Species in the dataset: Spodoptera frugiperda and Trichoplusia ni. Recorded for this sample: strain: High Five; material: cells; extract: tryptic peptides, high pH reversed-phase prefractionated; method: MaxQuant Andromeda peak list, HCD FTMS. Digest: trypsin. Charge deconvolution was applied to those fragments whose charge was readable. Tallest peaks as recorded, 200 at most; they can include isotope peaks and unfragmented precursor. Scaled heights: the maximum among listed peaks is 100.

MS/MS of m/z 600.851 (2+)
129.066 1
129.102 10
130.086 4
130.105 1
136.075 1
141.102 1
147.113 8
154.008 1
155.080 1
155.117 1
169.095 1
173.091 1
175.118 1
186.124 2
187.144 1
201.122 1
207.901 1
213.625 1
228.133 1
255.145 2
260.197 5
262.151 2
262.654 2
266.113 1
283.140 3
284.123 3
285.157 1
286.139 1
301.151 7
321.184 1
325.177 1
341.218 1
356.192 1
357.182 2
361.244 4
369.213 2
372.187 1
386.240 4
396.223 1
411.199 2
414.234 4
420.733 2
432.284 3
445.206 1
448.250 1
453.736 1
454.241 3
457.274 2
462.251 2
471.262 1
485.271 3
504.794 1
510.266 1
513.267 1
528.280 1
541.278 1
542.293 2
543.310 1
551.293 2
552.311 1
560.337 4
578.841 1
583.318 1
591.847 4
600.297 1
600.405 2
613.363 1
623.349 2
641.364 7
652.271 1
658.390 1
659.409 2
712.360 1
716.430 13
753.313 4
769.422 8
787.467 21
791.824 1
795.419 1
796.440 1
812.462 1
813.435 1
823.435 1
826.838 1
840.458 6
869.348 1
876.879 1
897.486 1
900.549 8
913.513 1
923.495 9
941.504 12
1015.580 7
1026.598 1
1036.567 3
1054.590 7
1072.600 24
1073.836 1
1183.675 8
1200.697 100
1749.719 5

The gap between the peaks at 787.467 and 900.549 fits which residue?
The gap comes to 113.082. The residue that fits is leucine or isoleucine (L/I), residue mass 113.084.

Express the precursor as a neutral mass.
1199.687 Da = 2 × (m/z − 1.00728).

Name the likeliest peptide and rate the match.
1. KGDIAGVQATIK	99%

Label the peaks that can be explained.
internal AG 129.07
y1-H2O 129.10
y1-NH3 130.09
y1-H2O M+1 130.11
y1 147.11
internal AT-H2O 155.08
b2-NH3 169.10
internal AT 173.09
b2 186.12
internal VQ 228.13
y2 260.20
b3-H2O 283.14
b3-NH3 284.12
internal GVQ 285.16
internal GDI 286.14
b3 301.15
b7++ 321.18
internal IAGV 341.22
internal AGVQ 356.19
y3 361.24
a4 386.24
b4-H2O 396.22
b4 414.23
b9++ 420.73
y4 432.28
a5 457.27
b10-H2O++ 462.25
b5 485.27
b6 542.29
y5-NH3 543.31
y5 560.34
prec-H2O++ 591.85
a7 613.36
b7-H2O 623.35
b7 641.36
y6 659.41
y7 716.43
b8 769.42
y8 787.47
a9 812.46
b9-NH3 823.44
b9 840.46
y9 900.55
a10 913.51
b10-H2O 923.50
b10 941.50
y10 1015.58
a11 1026.60
b11 1054.59
y11 1072.60
prec 1200.70

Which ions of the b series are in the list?
b2, b3, b4, b5, b6, b7, b8, b9, b10 and b11.

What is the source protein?
Leucine-rich PPR motif-containing protein, mitochondrial (LOC113497831, A0A7E5VYJ3, Trichoplusia ni), residues 256 to 267.

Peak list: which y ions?
y1, y2, y3, y4, y5, y6, y7, y8, y9, y10 and y11.